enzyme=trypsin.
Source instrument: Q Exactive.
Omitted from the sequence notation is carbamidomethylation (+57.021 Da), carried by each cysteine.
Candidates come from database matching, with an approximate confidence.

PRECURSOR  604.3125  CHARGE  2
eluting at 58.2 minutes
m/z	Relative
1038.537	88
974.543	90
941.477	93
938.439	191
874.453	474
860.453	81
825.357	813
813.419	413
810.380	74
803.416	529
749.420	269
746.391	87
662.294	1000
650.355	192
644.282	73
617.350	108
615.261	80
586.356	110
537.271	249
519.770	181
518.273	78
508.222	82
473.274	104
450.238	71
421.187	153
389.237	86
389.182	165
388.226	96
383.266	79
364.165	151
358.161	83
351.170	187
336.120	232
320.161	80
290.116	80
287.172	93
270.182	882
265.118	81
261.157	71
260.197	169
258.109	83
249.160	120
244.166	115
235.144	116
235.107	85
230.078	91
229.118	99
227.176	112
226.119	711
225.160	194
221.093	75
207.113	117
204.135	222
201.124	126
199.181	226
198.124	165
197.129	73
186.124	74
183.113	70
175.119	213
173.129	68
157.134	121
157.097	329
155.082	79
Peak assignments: 157.097 is b2 | 186.124 is y2-H2O | 204.135 is y2 | 270.182 is b3 | 364.165 is y3 | 383.266 is b4 | 421.187 is y4 | 508.222 is y5 | 644.282 is y7-H2O | 662.294 is y7 | 825.357 is y8 | 938.439 is y9
Best match: GVLLYGPSGCGK (confident, 99%)
Chemical formula: C53H86N14O16S
Calculated mass: 1206.6067 Da
Mass error: +3.1 ppm
Intensity explained: 34%
Backbone bonds with an ion: 8 of 11
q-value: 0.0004
Neutral mass: 1206.610 Da